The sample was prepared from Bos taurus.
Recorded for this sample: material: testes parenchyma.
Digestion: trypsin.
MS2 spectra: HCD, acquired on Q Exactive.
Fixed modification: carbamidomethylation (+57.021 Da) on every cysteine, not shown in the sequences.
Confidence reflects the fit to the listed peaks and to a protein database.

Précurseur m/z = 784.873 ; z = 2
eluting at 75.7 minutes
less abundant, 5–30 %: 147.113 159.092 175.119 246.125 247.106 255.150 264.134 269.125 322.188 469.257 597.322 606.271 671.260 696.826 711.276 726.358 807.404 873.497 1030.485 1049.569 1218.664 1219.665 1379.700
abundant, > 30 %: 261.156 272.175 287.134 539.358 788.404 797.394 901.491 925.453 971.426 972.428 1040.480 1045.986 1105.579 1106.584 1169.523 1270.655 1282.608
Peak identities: y1 at 175.119 | b3-H2O at 269.125 | b3 at 287.134 | y2 at 322.188 | y3 at 469.257 | y11-H2O++ at 696.826 | y5 at 726.358 | y6 at 797.394 | y7 at 925.453 | b9 at 972.428 | y8 at 1040.480 | y9 at 1169.523 | y10 at 1282.608
Sequence: ASQIEDQAEQFFR [near certain]
Modifications: none
Chemical formula: C68H101N19O24
Calculated mass: 1567.7267 Da
Matched intensity: 38%
Cleavages seen: 10 of 12
Source protein: GPI-anchor transamidase (PIGK, Q3MHZ7)
Protein positions: 27-39
Organism: Bos taurus
Measured neutral mass: 1567.731 Da
Termini: one end was not made by the enzyme